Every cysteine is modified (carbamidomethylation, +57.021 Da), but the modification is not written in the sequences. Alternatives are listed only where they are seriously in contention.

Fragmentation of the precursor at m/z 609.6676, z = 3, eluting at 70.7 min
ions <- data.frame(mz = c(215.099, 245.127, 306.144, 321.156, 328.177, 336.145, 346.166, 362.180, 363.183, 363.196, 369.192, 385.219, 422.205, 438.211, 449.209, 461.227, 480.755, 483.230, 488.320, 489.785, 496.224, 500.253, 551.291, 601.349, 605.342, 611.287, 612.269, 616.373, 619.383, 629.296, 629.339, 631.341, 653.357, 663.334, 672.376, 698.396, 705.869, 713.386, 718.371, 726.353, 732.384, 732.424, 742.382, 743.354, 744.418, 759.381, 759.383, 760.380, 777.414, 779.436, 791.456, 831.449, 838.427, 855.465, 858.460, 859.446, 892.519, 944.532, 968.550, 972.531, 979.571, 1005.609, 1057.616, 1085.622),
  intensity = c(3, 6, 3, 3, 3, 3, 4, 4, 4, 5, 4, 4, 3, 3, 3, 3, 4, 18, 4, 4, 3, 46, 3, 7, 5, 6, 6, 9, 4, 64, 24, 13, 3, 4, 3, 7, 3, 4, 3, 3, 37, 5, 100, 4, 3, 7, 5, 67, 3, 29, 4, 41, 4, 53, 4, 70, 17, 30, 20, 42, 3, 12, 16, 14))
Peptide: LDRPFMVLILEHSTR - confident, 99%
Modifications: none | Mass error: -3.4 ppm | Matched intensity: 76% | Bond coverage: 9 of 14 | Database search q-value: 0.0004 | Protein match: Serpin family A member 4 (LOC116046957, A0A8C9YKM6) | Position in protein: 380-394 | Measured neutral mass: 1825.981 Da | Order not fixed by the main ion series: L1-R3, P4-F5, S13-R15
Peaks accounted for:
  363.20 y3+
  500.25 y4+
  629.30 y5+
  742.38 y6+
  855.47 y7+
  968.55 y8+
  385.22 b3+
  629.34 b5+
  760.38 b6+
  859.45 b7+
  972.53 b8+
  1085.62 b9+
  483.23 y4-NH3+
  611.29 y5-H2O+
  612.27 y5-NH3+
  306.14 y5-H2O++
  363.18 y6-NH3++
  713.39 y12-NH3++
  743.35 b6-NH3+
  732.38 a6+
  831.45 a7+
  944.53 a8+
  1057.62 a9+
  245.13 internal PF

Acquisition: Digestion enzyme: trypsin. Run on timsTOF Pro.